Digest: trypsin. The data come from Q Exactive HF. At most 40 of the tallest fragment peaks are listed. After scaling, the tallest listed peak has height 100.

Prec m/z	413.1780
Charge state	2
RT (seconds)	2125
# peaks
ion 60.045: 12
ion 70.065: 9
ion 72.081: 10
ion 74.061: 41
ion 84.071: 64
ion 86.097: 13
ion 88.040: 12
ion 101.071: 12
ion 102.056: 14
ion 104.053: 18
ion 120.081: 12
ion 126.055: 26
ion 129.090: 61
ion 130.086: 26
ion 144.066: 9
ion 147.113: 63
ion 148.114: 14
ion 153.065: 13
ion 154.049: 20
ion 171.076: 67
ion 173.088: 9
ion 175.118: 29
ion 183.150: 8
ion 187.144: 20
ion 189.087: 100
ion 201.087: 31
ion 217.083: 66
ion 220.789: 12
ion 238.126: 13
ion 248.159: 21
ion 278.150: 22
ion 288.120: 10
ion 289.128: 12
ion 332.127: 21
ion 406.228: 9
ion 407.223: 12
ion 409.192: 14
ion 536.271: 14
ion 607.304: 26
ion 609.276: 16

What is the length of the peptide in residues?
It contains 7 residues.

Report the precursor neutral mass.
Take the m/z, subtract 1.00728, multiply what remains by 2, and you get 824.341 Da.

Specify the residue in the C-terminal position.
Lysine [K].

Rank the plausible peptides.
SEAEMMK (almost certain)

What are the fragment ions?
189.087	a(2)
217.083	b(2)
147.113	y(1)
130.086	y(1)-NH3
332.127	internal AEM
104.053	imm M
609.276	y(5)
102.056	imm E
409.192	y(3)
60.045	a(1)
288.120	b(3)

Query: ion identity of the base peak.
Identity of m/z 189.087: a(2) - the first 2 residues (SE), charge 1+, minus CO.

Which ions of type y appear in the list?
y1, y3 and y5.

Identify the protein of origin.
DNA-directed RNA polymerase subunit alpha (rpoA, Q04ML1, Streptococcus pneumoniae), residues 279 to 285.

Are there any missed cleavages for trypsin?
Count: 0.